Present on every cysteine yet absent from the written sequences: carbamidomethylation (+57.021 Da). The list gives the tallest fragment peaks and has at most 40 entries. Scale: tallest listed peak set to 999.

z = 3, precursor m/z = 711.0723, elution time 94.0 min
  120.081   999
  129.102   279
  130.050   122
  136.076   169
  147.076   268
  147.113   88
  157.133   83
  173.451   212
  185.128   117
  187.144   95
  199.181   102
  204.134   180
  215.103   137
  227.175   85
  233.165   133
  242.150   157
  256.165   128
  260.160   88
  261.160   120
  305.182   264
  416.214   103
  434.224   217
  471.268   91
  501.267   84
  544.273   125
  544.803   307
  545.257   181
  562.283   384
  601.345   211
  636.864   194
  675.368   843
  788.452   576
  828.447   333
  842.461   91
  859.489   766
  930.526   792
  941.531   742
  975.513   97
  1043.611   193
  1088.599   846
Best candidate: VDASKVDLLFLAALLQETGK
Estimated probability: 99%
Competing matches: nothing close
Molecular formula: C97H163N23O30 | Matched intensity: 90% | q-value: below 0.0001 | Protein match: Metal-dependent hydrolase domain-containing protein (SMUL_0732, A0AA86AK42) | Residues: 125-144 | Organism: Sulfurospirillum multivorans | Measured neutral mass: 2130.195 Da
Ions assigned: immonium F 120.081 | b10 1088.599 | y6 675.368 | y9 930.526 | y8 859.489 | b9 941.531 | y7 788.452 | y5 562.283 | b8 828.447 | b10 2+ 544.803 | y1-H2O 129.102 | y3 305.182 | y4 434.224 | b11 2+ 601.345 | b12 2+ 636.864 | y10 1043.611 | y5-NH3 545.257 | y2 204.134 | internal LQ 242.150 | b2 215.103 | internal LF-CO 233.165 | internal LAA 256.165 | y5-H2O 544.273 | internal LF 261.160 | internal LA 185.128 | y4-H2O 416.214 | internal LL-CO 199.181 | b9 2+ 471.268 | y8-NH3 842.461 | y1 147.113 | internal LL 227.175 | b5 501.267 | internal LA-CO 157.133

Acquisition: The study covers Sulfurospirillum multivorans and Sulfurospirillum cavolei NBRC 109482. Conditions of this sample: material: cells; extract: crude extract, short SDS gel cleanup. Digestion enzyme: trypsin. Acquisition details: instrument Orbitrap Fusion, fragmentation HCD.